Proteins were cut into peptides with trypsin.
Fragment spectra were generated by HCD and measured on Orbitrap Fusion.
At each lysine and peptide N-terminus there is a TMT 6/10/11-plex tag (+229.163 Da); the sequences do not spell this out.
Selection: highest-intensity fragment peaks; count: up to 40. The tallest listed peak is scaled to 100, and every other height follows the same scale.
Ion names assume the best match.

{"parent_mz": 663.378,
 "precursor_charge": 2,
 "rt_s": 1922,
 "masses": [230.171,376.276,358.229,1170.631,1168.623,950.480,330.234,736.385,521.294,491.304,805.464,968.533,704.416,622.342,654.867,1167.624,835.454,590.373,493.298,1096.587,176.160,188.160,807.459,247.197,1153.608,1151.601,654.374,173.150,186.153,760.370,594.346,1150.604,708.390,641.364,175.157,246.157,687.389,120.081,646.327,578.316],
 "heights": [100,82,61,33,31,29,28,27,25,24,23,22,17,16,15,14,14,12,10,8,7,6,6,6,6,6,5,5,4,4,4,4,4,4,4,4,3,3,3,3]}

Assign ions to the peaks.
376.28 -> y1, 491.30 -> y2, 590.37 -> y3, 704.42 -> y4, 805.46 -> y5, 968.53 -> y6, 358.23 -> b1, 521.29 -> b2, 622.34 -> b3, 736.39 -> b4, 835.45 -> b5, 950.48 -> b6, 687.39 -> y4-NH3, 330.23 -> a1, 493.30 -> a2, 594.35 -> a3, 708.39 -> a4, 807.46 -> a5, 654.37 -> precursor-H2O(2+), 654.87 -> precursor-NH3(2+), 230.17 -> cleaved tag

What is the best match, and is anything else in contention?
  QYTNVDK, 99%

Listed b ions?
b1, b2, b3, b4, b5 and b6.